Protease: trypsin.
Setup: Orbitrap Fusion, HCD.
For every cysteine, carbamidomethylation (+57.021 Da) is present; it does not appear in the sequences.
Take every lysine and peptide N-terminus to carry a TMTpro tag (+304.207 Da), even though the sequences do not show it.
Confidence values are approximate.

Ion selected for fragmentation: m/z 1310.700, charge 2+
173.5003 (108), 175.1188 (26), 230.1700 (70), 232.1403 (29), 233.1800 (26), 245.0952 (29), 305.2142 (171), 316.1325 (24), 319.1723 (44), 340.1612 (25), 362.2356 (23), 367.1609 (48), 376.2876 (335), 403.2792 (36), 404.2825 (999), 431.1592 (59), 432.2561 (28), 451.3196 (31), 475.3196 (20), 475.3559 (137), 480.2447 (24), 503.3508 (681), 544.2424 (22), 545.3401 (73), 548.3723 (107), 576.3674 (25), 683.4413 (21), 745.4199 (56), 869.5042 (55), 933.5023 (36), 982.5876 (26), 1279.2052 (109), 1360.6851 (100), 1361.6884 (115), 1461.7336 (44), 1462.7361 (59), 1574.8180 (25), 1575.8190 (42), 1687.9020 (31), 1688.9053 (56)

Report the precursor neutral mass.
2619.385 Da, i.e. (m/z − 1.00728) × 2.

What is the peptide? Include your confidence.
{"VVPM(ox)ADIITPNQFEAELLSGR": "99%"}

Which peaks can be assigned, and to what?
175.1188 y1 | 232.1403 y2 | 245.0952 int. PM(ox) | 305.2142 whole tag | 316.1325 int. PM(ox)A | 319.1723 y3 | 340.1612 int. PNQ | 376.2876 a1 | 404.2825 b1 | 431.1592 int. PM(ox)AD | 432.2561 y4 | 475.3559 a2 | 503.3508 b2 | 544.2424 int. PM(ox)ADI | 545.3401 y5 | 683.4413 b4-CH4SO | 745.4199 y7 | 869.5042 b6-CH4SO | 933.5023 b6 | 982.5876 b7-CH4SO | 1360.6851 y12 | 1361.6884 y12 iso1 | 1461.7336 y13 | 1462.7361 y13 iso1 | 1574.8180 y14 | 1575.8190 y14 iso1 | 1687.9020 y15 | 1688.9053 y15 iso1

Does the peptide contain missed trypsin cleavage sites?
None were missed.

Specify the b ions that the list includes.
b1, b2 and b6.

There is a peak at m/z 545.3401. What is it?
The m/z 545.3401 peak is y5, meaning the last 5 residues (LLSGR), charge 1+.